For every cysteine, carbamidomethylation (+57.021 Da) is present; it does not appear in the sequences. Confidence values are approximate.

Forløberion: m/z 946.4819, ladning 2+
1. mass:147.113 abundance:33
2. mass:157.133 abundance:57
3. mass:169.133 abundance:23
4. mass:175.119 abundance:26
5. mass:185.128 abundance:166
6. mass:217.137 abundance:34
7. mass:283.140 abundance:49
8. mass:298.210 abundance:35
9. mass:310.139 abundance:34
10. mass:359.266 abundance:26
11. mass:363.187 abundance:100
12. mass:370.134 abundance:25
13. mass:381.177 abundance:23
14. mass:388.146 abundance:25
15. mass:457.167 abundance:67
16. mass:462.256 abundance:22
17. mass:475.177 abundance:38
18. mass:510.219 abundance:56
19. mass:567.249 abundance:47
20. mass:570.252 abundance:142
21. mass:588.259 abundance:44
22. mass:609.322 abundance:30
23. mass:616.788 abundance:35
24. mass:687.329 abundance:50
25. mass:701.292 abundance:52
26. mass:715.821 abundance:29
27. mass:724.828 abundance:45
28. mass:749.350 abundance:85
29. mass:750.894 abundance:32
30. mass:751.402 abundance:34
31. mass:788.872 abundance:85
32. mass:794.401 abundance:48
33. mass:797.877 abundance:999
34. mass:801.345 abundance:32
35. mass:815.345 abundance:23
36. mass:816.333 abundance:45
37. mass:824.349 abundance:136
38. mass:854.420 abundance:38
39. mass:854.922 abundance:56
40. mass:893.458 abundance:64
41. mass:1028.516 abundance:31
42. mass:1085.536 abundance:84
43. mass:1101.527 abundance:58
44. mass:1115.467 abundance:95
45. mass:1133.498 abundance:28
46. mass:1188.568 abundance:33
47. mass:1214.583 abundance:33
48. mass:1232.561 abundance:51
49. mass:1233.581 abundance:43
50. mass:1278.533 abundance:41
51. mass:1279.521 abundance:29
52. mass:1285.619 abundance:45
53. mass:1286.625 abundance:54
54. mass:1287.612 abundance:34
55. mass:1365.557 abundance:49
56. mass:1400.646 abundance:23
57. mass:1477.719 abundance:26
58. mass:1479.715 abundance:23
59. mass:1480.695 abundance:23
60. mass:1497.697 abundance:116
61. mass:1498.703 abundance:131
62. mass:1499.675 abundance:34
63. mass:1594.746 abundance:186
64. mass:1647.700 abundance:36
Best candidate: ALLPPDAEGPHGQFVSEK
Confidence in the match: 0.99
Modified residues: none
Chemical formula: C85H130N22O27
Monoisotopic mass: 1890.9476 Da
Precursor error: +0.9 ppm
Matched intensity: 60%
Source protein: Carbonyl reductase [NADPH] 1 (CBR1, P16152)
Location: 255-272
Residues the ladder does not order: A1-L2, P10-H11, G12-Q13, S16-E17
Peaks accounted for:
1. mass:147.113 abundance:33 annotation:y1
2. mass:157.133 abundance:57 annotation:a2
3. mass:169.133 abundance:23 annotation:n/a
4. mass:175.119 abundance:26 annotation:n/a
5. mass:185.128 abundance:166 annotation:b2
6. mass:217.137 abundance:34 annotation:n/a
7. mass:283.140 abundance:49 annotation:n/a
8. mass:298.210 abundance:35 annotation:b3
9. mass:310.139 abundance:34 annotation:internal PPD
10. mass:359.266 abundance:26 annotation:n/a
11. mass:363.187 abundance:100 annotation:y3
12. mass:370.134 abundance:25 annotation:n/a
13. mass:381.177 abundance:23 annotation:internal PPDA
14. mass:388.146 abundance:25 annotation:n/a
15. mass:457.167 abundance:67 annotation:n/a
16. mass:462.256 abundance:22 annotation:y4
17. mass:475.177 abundance:38 annotation:n/a
18. mass:510.219 abundance:56 annotation:internal PPDAE
19. mass:567.249 abundance:47 annotation:n/a
20. mass:570.252 abundance:142 annotation:n/a
21. mass:588.259 abundance:44 annotation:n/a
22. mass:609.322 abundance:30 annotation:y5
23. mass:616.788 abundance:35 annotation:n/a
24. mass:687.329 abundance:50 annotation:n/a
25. mass:701.292 abundance:52 annotation:n/a
26. mass:715.821 abundance:29 annotation:n/a
27. mass:724.828 abundance:45 annotation:n/a
28. mass:749.350 abundance:85 annotation:y14^2
29. mass:750.894 abundance:32 annotation:n/a
30. mass:751.402 abundance:34 annotation:n/a
31. mass:788.872 abundance:85 annotation:y15-H2O^2
32. mass:794.401 abundance:48 annotation:y7
33. mass:797.877 abundance:999 annotation:y15^2
34. mass:801.345 abundance:32 annotation:n/a
35. mass:815.345 abundance:23 annotation:n/a
36. mass:816.333 abundance:45 annotation:n/a
37. mass:824.349 abundance:136 annotation:n/a
38. mass:854.420 abundance:38 annotation:y16^2
39. mass:854.922 abundance:56 annotation:y16^2 iso1
40. mass:893.458 abundance:64 annotation:n/a
41. mass:1028.516 abundance:31 annotation:y9
42. mass:1085.536 abundance:84 annotation:y10
43. mass:1101.527 abundance:58 annotation:n/a
44. mass:1115.467 abundance:95 annotation:n/a
45. mass:1133.498 abundance:28 annotation:n/a
46. mass:1188.568 abundance:33 annotation:n/a
47. mass:1214.583 abundance:33 annotation:y11
48. mass:1232.561 abundance:51 annotation:n/a
49. mass:1233.581 abundance:43 annotation:n/a
50. mass:1278.533 abundance:41 annotation:n/a
51. mass:1279.521 abundance:29 annotation:n/a
52. mass:1285.619 abundance:45 annotation:y12
53. mass:1286.625 abundance:54 annotation:y12 iso1
54. mass:1287.612 abundance:34 annotation:n/a
55. mass:1365.557 abundance:49 annotation:n/a
56. mass:1400.646 abundance:23 annotation:y13
57. mass:1477.719 abundance:26 annotation:n/a
58. mass:1479.715 abundance:23 annotation:n/a
59. mass:1480.695 abundance:23 annotation:n/a
60. mass:1497.697 abundance:116 annotation:y14
61. mass:1498.703 abundance:131 annotation:y14 iso1
62. mass:1499.675 abundance:34 annotation:n/a
63. mass:1594.746 abundance:186 annotation:y15
64. mass:1647.700 abundance:36 annotation:n/a

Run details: The analysed material came from Homo sapiens. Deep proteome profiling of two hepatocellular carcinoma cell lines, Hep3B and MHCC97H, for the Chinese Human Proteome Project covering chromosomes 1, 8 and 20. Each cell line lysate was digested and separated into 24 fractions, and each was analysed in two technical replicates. Sample details: run type: fraction series; strain: MHCC97H; material: cells; health: hepatocellular carcinoma; method: Q Exactive, data-dependent LC-MS/MS; fraction: fraction 2. Frag. method: HCD.